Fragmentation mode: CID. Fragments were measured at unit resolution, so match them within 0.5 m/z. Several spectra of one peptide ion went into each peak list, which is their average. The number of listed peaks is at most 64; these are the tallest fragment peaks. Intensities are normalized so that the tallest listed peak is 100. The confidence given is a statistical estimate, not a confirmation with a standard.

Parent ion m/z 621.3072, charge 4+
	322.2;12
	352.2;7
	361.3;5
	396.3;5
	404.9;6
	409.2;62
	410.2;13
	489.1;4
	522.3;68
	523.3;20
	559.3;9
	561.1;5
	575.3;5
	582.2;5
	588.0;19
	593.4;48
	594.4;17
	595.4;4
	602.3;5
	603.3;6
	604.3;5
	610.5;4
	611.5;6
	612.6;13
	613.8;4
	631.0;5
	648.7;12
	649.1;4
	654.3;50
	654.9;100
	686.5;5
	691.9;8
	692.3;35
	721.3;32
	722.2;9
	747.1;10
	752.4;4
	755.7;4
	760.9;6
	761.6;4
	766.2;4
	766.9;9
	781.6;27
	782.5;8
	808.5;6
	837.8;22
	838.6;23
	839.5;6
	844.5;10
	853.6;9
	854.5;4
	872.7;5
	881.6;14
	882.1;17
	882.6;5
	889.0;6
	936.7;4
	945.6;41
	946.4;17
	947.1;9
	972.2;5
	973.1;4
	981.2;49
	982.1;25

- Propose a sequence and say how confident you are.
  ALFDYDKTKDC[+57.0215]GFLSQALSFR (almost certain, 99%)

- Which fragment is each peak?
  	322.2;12 y2
	352.2;7 ?
	361.3;5 ?
	396.3;5 ?
	404.9;6 ?
	409.2;62 y3
	410.2;13 y3 13C
	489.1;4 ?
	522.3;68 y4
	523.3;20 y4 13C
	559.3;9 ?
	561.1;5 ?
	575.3;5 y5-H2O
	582.2;5 ?
	588.0;19 b15³⁺
	593.4;48 y5
	594.4;17 y5 13C
	595.4;4 ?
	602.3;5 ?
	603.3;6 ?
	604.3;5 ?
	610.5;4 ?
	611.5;6 ?
	612.6;13 ?
	613.8;4 ?
	631.0;5 ?
	648.7;12 ?
	649.1;4 ?
	654.3;50 b17³⁺
	654.9;100 ?
	686.5;5 ?
	691.9;8 ?
	692.3;35 ?
	721.3;32 y6
	722.2;9 y6 13C
	747.1;10 ?
	752.4;4 ?
	755.7;4 ?
	760.9;6 ?
	761.6;4 ?
	766.2;4 ?
	766.9;9 y19³⁺
	781.6;27 b13²⁺
	782.5;8 ?
	808.5;6 y7
	837.8;22 b14²⁺
	838.6;23 ?
	839.5;6 ?
	844.5;10 ?
	853.6;9 ?
	854.5;4 ?
	872.7;5 ?
	881.6;14 b15²⁺
	882.1;17 ?
	882.6;5 ?
	889.0;6 ?
	936.7;4 ?
	945.6;41 b16²⁺
	946.4;17 ?
	947.1;9 ?
	972.2;5 ?
	973.1;4 ?
	981.2;49 b17²⁺
	982.1;25 ?

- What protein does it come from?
  Disks large homolog 4 (Dlg4, P31016), residues 435 to 455.

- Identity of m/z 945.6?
  The peak at m/z 945.6 is assigned to b16²⁺, which represents the first 16 residues (ALFDYDKTKDCGFLSQ), charge 2+.

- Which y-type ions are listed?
  y2, y3, y4, y5, y6, y7 and y19.